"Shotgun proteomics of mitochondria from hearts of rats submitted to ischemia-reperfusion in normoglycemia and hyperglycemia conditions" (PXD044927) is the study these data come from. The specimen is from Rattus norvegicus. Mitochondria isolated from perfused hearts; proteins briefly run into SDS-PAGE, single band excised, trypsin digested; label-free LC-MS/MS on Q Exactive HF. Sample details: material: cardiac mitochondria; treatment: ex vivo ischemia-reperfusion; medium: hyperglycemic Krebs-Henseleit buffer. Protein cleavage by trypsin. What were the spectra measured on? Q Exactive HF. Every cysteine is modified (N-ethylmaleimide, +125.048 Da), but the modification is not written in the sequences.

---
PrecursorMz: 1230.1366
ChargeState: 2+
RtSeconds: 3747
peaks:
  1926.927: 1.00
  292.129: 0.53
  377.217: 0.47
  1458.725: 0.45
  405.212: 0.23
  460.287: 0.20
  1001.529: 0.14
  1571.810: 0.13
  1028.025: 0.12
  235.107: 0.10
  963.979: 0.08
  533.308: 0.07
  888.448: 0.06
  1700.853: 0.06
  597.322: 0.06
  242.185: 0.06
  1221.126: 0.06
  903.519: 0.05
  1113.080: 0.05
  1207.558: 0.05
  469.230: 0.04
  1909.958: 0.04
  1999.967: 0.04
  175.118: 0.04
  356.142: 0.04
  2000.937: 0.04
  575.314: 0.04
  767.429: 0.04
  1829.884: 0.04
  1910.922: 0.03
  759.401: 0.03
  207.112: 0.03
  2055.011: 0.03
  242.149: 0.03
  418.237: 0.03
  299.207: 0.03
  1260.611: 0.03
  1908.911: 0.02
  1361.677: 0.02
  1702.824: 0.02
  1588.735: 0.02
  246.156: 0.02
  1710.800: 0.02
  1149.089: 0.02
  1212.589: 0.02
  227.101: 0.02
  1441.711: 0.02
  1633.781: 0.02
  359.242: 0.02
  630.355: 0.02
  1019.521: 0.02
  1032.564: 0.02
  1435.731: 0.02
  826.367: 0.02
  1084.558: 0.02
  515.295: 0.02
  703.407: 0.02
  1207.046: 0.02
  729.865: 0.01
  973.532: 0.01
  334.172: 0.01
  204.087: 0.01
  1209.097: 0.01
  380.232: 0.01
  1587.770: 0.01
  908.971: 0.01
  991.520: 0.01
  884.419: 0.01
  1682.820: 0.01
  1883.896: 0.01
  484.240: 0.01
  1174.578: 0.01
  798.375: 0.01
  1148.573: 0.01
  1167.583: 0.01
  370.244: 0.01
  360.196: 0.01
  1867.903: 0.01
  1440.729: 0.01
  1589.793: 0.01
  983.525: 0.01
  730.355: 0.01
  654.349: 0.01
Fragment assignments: [(175.118, "y1"), (246.156, "y2"), (359.242, "y3"), (460.287, "y4"), (575.314, "y5"), (703.407, "y6"), (903.519, "y8"), (1032.564, "y9"), (1260.611, "y10"), (1361.677, "y11"), (1458.725, "y12"), (729.865, "y12(2+)"), (1571.810, "y13"), (1700.853, "y14"), (1829.884, "y15"), (1926.927, "y16"), (963.979, "y16(2+)"), (1028.025, "y17(2+)"), (1084.558, "y18(2+)"), (1113.080, "y19(2+)"), (235.107, "b2"), (292.129, "b3"), (405.212, "b4"), (533.308, "b5"), (630.355, "b6"), (759.401, "b7"), (888.448, "b8"), (1001.529, "b9"), (1999.967, "b17"), (1440.729, "y12-H2O"), (1441.711, "y12-NH3"), (1682.820, "y14-H2O"), (1908.911, "y16-H2O"), (1019.521, "y17-NH3(2+)"), (515.295, "b5-H2O"), (983.525, "b9-H2O"), (1867.903, "b16-NH3"), (207.112, "a2"), (377.217, "a4"), (973.532, "a9"), (1221.126, "parent-H2O(2+)"), (227.101, "int PE"), (242.149, "int AGL"), (242.185, "int LK"), (299.207, "int GLK"), (356.142, "int PEE"), (370.244, "int AGLK"), (469.230, "int PEEL"), (484.240, "int KPEE")]
ID: YAGLKPEELPTCESLKDTIAR (probable)
PTMs: only the fixed ones
Calculated mass: 2458.2414 Da
Precursor mass error: +7.0 ppm
Backbone bonds with an ion: 18 of 20
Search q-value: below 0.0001
Protein match: Phosphoglycerate mutase 2 (Pgam2, P16290)
Organism: Rattus norvegicus
Observed mass: 2458.259 Da
Residues whose order the peaks leave open: Y1-A2, S14-L15